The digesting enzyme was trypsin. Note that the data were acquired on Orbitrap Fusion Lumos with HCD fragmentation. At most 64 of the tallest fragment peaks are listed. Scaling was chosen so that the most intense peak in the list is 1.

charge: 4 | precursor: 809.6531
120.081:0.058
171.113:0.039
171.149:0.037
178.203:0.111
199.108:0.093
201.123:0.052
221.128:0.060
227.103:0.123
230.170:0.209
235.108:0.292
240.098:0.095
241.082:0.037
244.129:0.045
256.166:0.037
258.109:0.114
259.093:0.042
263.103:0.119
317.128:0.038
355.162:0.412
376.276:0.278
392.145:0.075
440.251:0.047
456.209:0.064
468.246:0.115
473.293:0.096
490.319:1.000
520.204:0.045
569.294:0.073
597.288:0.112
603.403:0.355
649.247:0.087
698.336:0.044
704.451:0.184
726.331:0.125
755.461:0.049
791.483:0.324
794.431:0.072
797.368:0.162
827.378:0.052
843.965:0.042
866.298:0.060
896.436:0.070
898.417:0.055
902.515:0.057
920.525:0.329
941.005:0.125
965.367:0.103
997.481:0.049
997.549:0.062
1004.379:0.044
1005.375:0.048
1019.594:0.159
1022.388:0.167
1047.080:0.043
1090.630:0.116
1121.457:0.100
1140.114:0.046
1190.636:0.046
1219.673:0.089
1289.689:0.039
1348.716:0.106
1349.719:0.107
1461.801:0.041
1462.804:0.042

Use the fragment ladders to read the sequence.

The neutral mass of the precursor (m/z 809.6531, 4+) is 3234.583 Da.

y ladder (C-terminus first), start = water + proton (19.018):
y1 376.276: +357.258 = K(+229.16)
y2 490.319: +114.043 = N
y3 603.403: +113.084 = L/I
y4 704.451: +101.048 = T
y5 791.483: +87.032 = S
y6 920.525: +129.042 = E
y7 1019.594: +99.069 = V
y8 1090.630: +71.036 = A
y9 1219.673: +129.043 = E
y10 1348.716: +129.043 = E
y11 1461.801: +113.085 = L/I
Subtract the last y ion from the whole peptide (MH+): 1773.79 = a gap that this step does not resolve

Series: b; read from: N-terminus; start: a proton (1.007):
b2 263.103: +262.096 = maybe D + F, or M + M; order not shown
b3 392.145: +129.042 = E
b4 520.204: +128.059 = Q
b5 649.247: +129.043 = E
b7 866.298: +217.051 = maybe C(+57.02) + G; order not shown
b8 965.367: +99.069 = V
b9 1022.388: +57.021 = G
b10 1121.457: +99.069 = V

Between the cleavages of b 1121.457 and y 1461.801, by the precursor mass: 653.34 = a gap that this step does not resolve

The steps fix <262.096>EQE<217.051>VGV<653.34>LEEAVESTLNK(tmt), where a mass stands for residues that they leave open. Leu and Ile weigh the same, so both are written L.

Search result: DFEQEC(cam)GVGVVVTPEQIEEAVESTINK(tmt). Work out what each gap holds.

- DF: calculated 262.095, observed 262.096
- C(cam)G: calculated 217.052, observed 217.051
- VVTPEQ: calculated 653.338, observed 653.34
The peptide's calculated mass is 3234.580 Da.

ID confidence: 99%
What each peak is:
120.081 imm. F
171.113 internal AV
199.108 internal TP
201.123 internal VT
227.103 internal PE
230.170 intact tag
235.108 a2
240.098 internal EQ-H2O
241.082 internal EE-H2O
256.166 internal VGV
258.109 internal EQ
259.093 internal EE
263.103 b2
317.128 internal C(cam)GV
355.162 internal PEQ
376.276 y1
392.145 b3
456.209 internal TPEQ
468.246 internal PEQI
473.293 y2-NH3
490.319 y2
520.204 b4
597.288 internal PEQIE
603.403 y3
649.247 b5
704.451 y4
726.331 internal PEQIEE
791.483 y5
866.298 b7
902.515 y6-H2O
920.525 y6
965.367 b8
1004.379 b9-H2O
1005.375 b9-H2O isotope
1019.594 y7
1022.388 b9
1090.630 y8
1121.457 b10
1219.673 y9
1348.716 y10
1349.719 y10 isotope
1461.801 y11
1462.804 y11 isotope